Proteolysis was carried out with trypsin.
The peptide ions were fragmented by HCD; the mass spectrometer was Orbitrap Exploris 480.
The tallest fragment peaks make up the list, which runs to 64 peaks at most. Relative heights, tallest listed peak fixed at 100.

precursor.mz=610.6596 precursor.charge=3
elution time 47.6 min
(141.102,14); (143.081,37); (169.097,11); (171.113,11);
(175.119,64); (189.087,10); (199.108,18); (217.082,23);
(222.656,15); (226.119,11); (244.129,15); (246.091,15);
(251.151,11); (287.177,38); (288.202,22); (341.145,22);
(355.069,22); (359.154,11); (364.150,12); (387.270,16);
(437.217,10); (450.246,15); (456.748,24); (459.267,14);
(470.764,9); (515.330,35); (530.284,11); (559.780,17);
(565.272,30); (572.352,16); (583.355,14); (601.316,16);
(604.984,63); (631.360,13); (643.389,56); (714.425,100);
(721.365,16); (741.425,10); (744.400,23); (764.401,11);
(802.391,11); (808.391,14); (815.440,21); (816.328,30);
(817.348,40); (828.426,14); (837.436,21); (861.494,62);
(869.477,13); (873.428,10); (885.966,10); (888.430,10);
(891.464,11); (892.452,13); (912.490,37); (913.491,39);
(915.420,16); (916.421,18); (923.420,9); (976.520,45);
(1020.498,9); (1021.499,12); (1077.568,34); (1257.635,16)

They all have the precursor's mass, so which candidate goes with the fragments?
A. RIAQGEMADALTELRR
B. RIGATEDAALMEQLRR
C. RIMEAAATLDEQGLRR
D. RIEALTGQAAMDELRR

D: RIEALTGQAAMDELRR.

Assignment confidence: 0.99
Peak identities:
* 175.12 = y1
* 222.66 = y3 2+
* 287.18 = y4 2+
* 837.44 = y15 2+
* 583.36 = b5
* 741.43 = b7
* 869.48 = b8
* 470.76 = b9 2+
* 1257.64 = b12
* 828.43 = b15 2+
* 802.39 = y6-NH3
* 873.43 = y7-NH3
* 437.22 = y7-NH3 2+
* 565.27 = y10-NH3 2+
* 604.98 = p-NH3 3+
Likely also present: HLGEYTDVPAGDIGVGAR (3+, m/z 609.64): b2 251.15, y5 459.27, y6 572.35, y8 744.40, y9 815.44, y10 912.49, b8 915.42